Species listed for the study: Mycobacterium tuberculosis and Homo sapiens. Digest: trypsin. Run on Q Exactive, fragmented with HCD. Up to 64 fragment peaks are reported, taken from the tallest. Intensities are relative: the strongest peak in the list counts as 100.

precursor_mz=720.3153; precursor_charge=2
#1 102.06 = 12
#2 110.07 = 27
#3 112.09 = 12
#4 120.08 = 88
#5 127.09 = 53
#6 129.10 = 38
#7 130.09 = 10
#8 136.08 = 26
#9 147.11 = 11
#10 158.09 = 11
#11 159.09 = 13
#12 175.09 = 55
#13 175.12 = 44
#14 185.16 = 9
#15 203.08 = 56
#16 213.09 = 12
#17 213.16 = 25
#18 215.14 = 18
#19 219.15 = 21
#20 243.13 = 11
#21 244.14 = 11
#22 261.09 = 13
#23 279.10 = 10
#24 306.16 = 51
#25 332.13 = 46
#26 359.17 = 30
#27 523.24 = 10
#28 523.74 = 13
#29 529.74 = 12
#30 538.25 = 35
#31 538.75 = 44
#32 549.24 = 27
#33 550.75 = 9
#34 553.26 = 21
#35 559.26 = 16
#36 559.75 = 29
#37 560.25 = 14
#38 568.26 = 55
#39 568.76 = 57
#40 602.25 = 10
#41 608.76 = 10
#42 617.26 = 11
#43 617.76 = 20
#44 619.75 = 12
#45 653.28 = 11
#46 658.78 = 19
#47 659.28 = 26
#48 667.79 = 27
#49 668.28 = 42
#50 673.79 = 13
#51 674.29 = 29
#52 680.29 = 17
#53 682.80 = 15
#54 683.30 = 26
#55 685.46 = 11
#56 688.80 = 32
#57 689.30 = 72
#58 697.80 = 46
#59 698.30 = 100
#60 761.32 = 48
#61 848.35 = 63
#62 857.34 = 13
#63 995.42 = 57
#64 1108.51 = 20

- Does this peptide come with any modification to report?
  Nope.

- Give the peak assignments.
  {"175.12": "y1", "306.16": "y2", "549.24": "y4", "761.32": "y6", "848.35": "y7", "995.42": "y8", "1108.51": "y9", "203.08": "b2", "332.13": "b3", "158.09": "y1-NH3", "175.09": "a2", "102.06": "imm(E)", "112.09": "imm(R-NH3)", "120.08": "imm(F)"}

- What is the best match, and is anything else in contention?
  AMELFSPDQDMR
Match confidence: firm, 99%
Close rivals: n/a

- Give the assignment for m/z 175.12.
  Peak at m/z 175.12, assigned y1: the last residue (R), charge 1+.

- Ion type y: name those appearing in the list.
  y1, y2, y4, y6, y7, y8 and y9.

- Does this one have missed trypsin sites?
  There are none.

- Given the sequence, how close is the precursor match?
  The m/z should be 720.3183 in theory, so the error is -4.2 ppm.